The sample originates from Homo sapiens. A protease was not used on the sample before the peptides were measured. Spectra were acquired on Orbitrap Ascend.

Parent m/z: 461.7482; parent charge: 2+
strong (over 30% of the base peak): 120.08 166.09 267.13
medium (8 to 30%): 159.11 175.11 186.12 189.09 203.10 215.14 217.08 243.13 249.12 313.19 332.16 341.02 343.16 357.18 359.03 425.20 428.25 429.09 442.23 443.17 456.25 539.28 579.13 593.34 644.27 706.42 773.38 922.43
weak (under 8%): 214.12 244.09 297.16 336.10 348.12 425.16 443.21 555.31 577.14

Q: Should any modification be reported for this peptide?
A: None.

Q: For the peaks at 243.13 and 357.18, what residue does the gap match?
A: The two peaks differ by 114.05; this matches asparagine (N), residue mass 114.04.

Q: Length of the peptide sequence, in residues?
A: The peptide is 8 residues long.

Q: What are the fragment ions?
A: 166.09 (y1 +F), 267.13 (y2 +T), 243.13 (b2 +IE), 357.18 (b3 +N), 456.25 (b4 +V), 555.31 (b5 +V), 249.12 (y2-H2O), 215.14 (a2), 428.25 (a4), 175.11 (internal TT-CO), 186.12 (internal NV-CO), 203.10 (internal TT), 214.12 (internal NV), 244.09 (internal EN), 313.19 (internal NVV), 343.16 (internal ENV), 442.23 (internal ENVV), 120.08 (immonium F)

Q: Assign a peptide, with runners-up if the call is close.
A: IENVVTTF - 99%